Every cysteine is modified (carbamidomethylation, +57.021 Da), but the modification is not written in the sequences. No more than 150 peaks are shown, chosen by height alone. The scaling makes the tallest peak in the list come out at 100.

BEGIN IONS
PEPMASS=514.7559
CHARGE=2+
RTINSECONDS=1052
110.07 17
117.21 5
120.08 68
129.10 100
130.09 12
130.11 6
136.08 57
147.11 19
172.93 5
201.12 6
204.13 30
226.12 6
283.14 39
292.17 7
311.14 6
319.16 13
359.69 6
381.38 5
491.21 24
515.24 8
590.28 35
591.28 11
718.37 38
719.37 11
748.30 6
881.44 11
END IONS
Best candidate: FYKVGDDGK [0.99]
Modifications: none | Elemental formula: C47H69N11O15 | Error: -0.2 ppm | Matched intensity: 90% | Backbone bonds with an ion: 7 of 8 | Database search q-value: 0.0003 | Order not shown by the fragments: G5-D6
Matched peaks: y1 = 147.11, y2 = 204.13, y3 = 319.16, y5 = 491.21, y6 = 590.28, y7 = 718.37, y7++ = 359.69, y8 = 881.44, b2 = 311.14, y1-H2O = 129.10, y1-NH3 = 130.09, a2 = 283.14, int. YK = 292.17, Imm-F = 120.08, Imm-Y = 136.08, y1-H2O isotope = 130.11, y6 isotope = 591.28, y7 isotope = 719.37

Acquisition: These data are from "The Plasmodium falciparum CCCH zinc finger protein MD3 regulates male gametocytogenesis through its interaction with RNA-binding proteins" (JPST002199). The proteins underwent trypsin digestion. Fragmentation mode: HCD.